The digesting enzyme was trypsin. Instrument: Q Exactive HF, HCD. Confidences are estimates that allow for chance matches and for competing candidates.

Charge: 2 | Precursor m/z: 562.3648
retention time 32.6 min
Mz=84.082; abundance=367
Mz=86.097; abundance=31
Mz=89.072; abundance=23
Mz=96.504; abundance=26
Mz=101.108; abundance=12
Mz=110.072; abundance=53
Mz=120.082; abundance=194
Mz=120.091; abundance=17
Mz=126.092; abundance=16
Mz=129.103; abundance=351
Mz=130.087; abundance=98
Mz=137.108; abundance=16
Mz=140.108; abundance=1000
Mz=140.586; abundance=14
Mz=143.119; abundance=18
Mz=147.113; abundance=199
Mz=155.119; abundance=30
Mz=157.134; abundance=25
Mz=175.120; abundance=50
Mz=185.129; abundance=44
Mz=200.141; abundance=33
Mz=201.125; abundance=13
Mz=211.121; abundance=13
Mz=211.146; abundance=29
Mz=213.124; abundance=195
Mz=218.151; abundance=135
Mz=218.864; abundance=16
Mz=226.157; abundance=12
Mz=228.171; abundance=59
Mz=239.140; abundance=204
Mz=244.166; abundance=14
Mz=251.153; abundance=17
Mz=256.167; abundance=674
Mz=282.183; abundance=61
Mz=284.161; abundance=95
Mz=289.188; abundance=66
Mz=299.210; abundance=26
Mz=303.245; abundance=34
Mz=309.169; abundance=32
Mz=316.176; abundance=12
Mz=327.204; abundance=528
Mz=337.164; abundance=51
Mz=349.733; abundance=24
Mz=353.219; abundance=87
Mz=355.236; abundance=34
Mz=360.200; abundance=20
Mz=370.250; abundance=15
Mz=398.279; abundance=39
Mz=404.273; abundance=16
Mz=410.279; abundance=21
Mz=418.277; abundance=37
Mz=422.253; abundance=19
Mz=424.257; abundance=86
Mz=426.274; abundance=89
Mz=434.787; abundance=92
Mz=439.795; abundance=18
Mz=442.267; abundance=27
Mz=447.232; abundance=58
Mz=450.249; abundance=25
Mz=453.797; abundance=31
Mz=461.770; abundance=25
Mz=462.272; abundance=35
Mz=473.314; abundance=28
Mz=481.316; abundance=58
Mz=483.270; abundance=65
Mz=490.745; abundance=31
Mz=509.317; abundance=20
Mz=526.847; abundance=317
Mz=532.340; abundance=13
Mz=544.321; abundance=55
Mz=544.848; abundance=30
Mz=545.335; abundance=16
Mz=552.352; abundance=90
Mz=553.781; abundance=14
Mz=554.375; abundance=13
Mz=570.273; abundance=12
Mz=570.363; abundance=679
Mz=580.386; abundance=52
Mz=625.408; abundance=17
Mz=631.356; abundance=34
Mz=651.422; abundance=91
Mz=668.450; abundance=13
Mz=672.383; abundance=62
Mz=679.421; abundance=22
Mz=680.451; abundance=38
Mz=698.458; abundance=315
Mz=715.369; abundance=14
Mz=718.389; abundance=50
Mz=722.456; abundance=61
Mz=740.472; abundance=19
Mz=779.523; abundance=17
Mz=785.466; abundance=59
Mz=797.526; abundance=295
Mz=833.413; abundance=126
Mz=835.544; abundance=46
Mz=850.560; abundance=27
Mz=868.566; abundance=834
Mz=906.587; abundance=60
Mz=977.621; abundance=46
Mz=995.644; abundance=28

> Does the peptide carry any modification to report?
Yes, the peptide carries propionylation on K2 and propionylation on K7.

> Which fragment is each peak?
m/z 147.113: y1
m/z 218.151: y2
m/z 289.188: y3
m/z 473.314: y4
m/z 570.363: y5
m/z 698.458: y6
m/z 349.733: y6 2+
m/z 797.526: y7
m/z 868.566: y8
m/z 434.787: y8 2+
m/z 526.847: y9 2+
m/z 256.167: b2
m/z 327.204: b3
m/z 426.274: b4
m/z 554.375: b5
m/z 651.422: b6
m/z 835.544: b7
m/z 418.277: b7 2+
m/z 906.587: b8
m/z 453.797: b8 2+
m/z 977.621: b9
m/z 129.103: y1-H2O
m/z 130.087: y1-NH3
m/z 200.141: y2-H2O
m/z 201.125: y2-NH3
m/z 239.140: b2-NH3
m/z 228.171: a2
m/z 299.210: a3
m/z 398.279: a4
m/z 226.157: int. KP
m/z 282.183: int. PK(+56.03)
m/z 353.219: int. PK(+56.03)A
m/z 355.236: int. K(+56.03)AV
m/z 410.279: int. KPK(+56.03)
m/z 424.257: int. PK(+56.03)AA
m/z 481.316: int. KPK(+56.03)A
m/z 84.082: imm K-NH3
m/z 101.108: imm K

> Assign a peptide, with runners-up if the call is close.
AK(+56.03)AVKPK(+56.03)AAK
Est. probability: 0.90
Competing matches: none